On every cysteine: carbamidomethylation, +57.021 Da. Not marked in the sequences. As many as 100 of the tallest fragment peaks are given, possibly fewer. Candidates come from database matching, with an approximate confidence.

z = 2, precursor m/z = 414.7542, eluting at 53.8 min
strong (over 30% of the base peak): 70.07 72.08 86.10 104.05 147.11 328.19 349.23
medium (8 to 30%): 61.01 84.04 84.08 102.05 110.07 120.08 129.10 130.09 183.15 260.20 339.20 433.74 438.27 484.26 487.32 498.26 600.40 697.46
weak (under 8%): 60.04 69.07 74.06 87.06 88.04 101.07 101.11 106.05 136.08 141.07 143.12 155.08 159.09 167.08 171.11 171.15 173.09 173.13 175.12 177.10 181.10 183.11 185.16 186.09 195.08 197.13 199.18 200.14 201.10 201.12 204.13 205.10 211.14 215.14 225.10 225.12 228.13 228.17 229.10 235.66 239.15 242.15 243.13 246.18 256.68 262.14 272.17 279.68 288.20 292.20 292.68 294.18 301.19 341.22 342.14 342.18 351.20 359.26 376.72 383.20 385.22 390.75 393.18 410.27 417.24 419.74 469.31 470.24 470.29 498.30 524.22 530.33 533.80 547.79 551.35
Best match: MPIQVIK
P(correct): 99%
Next best: none close
Elemental formula: C38H69N9O9S
Theoretical neutral mass: 827.4939 Da
Cleavages seen: 6 of 6
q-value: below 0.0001
Protein: Fumarate hydratase, mitochondrial (FH, A0A671VNF3)
Protein positions: 77-83
Peaks accounted for: 70.07 imm. P | 72.08 imm. V | 84.04 imm. Q-NH3 | 84.08 imm. K-NH3 | 86.10 imm. L/I | 101.07 imm. Q | 101.11 imm. K | 104.05 imm. M | 129.10 y1-H2O+ | 130.09 y1-NH3+ | 147.11 y1+ | 183.15 internal PI-CO | 200.14 internal QV-CO | 201.10 a2+ | 211.14 internal PI | 228.13 internal QV | 229.10 b2+ | 242.15 internal IQ | 260.20 y2+ | 339.20 internal PIQ | 341.22 internal IQV | 342.18 b3+ | 349.23 y6++ | 359.26 y3+ | 438.27 internal PIQV | 469.31 y4-H2O+ | 470.24 b4+ | 470.29 y4-NH3+ | 487.32 y4+ | 551.35 internal PIQVI | 600.40 y5+ | 697.46 y6+

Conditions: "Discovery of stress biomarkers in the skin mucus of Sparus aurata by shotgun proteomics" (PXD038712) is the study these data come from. The sample was obtained from Sparus aurata. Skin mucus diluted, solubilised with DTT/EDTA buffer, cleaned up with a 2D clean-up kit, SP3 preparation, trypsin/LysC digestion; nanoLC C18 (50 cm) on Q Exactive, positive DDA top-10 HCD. Sample details: material: skin mucus; treatment: repeated net-handling. The proteins were cleaved with trypsin. Measured on Q Exactive.